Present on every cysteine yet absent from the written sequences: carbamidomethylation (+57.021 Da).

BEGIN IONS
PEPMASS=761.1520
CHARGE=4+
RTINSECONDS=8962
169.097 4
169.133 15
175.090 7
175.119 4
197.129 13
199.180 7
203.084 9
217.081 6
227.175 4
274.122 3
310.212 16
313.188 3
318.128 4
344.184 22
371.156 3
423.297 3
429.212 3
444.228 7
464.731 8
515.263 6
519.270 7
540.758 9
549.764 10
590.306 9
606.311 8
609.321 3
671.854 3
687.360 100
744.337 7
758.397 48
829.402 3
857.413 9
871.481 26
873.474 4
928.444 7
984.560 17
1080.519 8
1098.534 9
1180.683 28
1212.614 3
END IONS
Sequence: MAAGLANDLASTLLMATDTPVLIAPAMNVR
Certainty: near certain, 99%
Competing matches: none
Calculated monoisotopic mass: 3040.5759 Da; Precursor mass error: +1.0 ppm; Share of listed intensity explained: 85%; Species: Ruegeria pomeroyi; Measured neutral mass: 3040.579 Da; Order not fixed by the main ion series: M1-A2, G4-L5, N7-D8, A10-T19, P20-V21, M27-V29
Interpreted peaks:
- 175.119: y1
- 519.270: y4
- 590.306: y5
- 687.360: y6
- 344.184: y6++
- 758.397: y7
- 871.481: y8
- 984.560: y9
- 1180.683: y11
- 203.084: b2
- 274.122: b3
- 444.228: b5
- 515.263: b6
- 744.337: b8
- 857.413: b9
- 1098.534: b12-H2O
- 175.090: a2
- 169.097: internal-AP
- 169.133: internal-PV-CO
- 197.129: internal-PV
- 199.180: internal-LL-CO
- 217.081: internal-TD
- 227.175: internal-LL
- 310.212: internal-PVL
- 313.188: internal-AAGL
- 318.128: internal-TDT
- 423.297: internal-PVLI

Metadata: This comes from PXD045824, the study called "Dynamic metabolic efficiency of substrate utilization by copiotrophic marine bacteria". The study covers Alteromonas macleodii and Ruegeria pomeroyi DSS-3. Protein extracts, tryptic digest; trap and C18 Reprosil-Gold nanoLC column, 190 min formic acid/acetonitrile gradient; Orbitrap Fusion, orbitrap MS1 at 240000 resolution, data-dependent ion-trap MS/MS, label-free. Digestion enzyme: trypsin. MS used: Orbitrap Fusion.